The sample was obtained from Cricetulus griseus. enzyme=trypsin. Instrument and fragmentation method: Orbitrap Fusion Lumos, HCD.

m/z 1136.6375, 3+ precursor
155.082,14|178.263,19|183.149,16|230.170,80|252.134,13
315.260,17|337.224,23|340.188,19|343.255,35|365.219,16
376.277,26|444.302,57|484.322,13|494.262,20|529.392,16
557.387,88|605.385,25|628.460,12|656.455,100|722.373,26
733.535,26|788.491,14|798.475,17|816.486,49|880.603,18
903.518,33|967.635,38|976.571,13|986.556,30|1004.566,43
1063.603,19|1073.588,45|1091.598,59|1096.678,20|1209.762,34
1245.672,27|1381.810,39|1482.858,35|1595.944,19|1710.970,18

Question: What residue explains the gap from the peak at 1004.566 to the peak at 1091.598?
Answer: gap=87.032; residue=serine (S); residue mass=87.032

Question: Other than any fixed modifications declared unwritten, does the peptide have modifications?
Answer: Yes (a TMT 6/10/11-plex tag on the N-terminus, carbamidomethylation on C5, a TMT 6/10/11-plex tag on K24 and a TMT 6/10/11-plex tag on K25).

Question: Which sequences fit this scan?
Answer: (+229.16)-LTLVC(+57.02)STSPGPLELDLTGDLESFK(+229.16)K(+229.16)
Conf.: almost certain, 99%

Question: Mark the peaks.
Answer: 155.082 internal PG, 230.170 cleaved tag, 252.134 internal PGP, 315.260 a(1)+, 340.188 internal PLE, 343.255 b(1)+, 365.219 internal PGPL, 376.277 y(1)+, 444.302 b(2)+, 484.322 y(4)++, 494.262 internal PGPLE, 529.392 a(3)+, 557.387 b(3)+, 605.385 y(6)++, 628.460 a(4)+, 656.455 b(4)+, 733.535 y(2)+, 788.491 a(5)+, 798.475 y(10)++, 816.486 b(5)+, 880.603 y(3)+, 903.518 b(6)+, 967.635 y(4)+, 976.571 a(7)+, 986.556 b(7)-H2O+, 1004.566 b(7)+, 1063.603 a(8)+, 1073.588 b(8)-H2O+, 1091.598 b(8)+, 1096.678 y(5)+, 1209.762 y(6)+, 1245.672 b(10)+, 1381.810 y(8)+, 1482.858 y(9)+, 1595.944 y(10)+, 1710.970 y(11)+

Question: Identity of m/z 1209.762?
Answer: mz=1209.762; ion=y(6)+; description=the last 6 residues (LESFKK), charge 1+